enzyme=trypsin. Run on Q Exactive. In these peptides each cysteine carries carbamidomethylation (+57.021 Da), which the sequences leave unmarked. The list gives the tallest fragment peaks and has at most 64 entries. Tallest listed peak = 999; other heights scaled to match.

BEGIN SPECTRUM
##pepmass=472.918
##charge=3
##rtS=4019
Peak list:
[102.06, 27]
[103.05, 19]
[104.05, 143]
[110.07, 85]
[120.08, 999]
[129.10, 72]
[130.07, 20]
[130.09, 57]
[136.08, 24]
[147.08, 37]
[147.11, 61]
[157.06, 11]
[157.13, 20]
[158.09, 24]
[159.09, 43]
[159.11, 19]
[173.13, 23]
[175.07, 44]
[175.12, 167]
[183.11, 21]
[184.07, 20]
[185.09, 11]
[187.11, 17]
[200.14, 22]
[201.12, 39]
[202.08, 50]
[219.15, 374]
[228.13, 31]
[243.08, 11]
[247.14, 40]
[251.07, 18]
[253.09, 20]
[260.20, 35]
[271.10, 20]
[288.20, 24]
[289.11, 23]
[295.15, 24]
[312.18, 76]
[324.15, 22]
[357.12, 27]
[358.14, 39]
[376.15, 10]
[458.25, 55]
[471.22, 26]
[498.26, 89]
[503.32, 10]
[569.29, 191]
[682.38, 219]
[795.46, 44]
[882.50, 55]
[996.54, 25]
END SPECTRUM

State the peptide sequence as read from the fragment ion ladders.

In neutral form, the 3+ precursor at m/z 472.918 has a mass of 1415.732 Da.

Start at 19.018 (water plus a proton) and follow the y series from the C-terminus:
y1 175.12: +156.10 = R
y2 312.18: +137.06 = H
y3 498.26: +186.08 = W
y4 569.29: +71.03 = A
y5 682.38: +113.09 = L/I
y6 795.46: +113.08 = L/I
y7 882.50: +87.04 = S
y8 996.54: +114.04 = N
From the last y ion up to MH+: 420.20 = residues not identified by this step

Partial sequence: [420.20 Da]NSLLAWHR. L is written for L/I.

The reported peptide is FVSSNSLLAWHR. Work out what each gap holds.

FVSS weighs 420.201, for the gap of 420.20.
Its calculated mass is 1415.731 Da, and the precursor gives 1415.732.

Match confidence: 0.99
Fragment matches:
immonium H	110.07
immonium F	120.08
int SS-CO	147.08
int SS-H2O	157.06
y1-NH3+	158.09
immonium W	159.09
int VS-CO	159.11
int SL-CO	173.13
int SS	175.07
y1+	175.12
int SL-H2O	183.11
int SN-H2O	184.07
int VS	187.11
int SL	201.12
int SN	202.08
a2+	219.15
b2+	247.14
int SSN-H2O	271.10
int SSN	289.11
y2-NH3+	295.15
y2+	312.18
int WH	324.15
int SSNS	376.15
y3+	498.26
y4+	569.29
y5+	682.38
y6+	795.46
y7+	882.50
y8+	996.54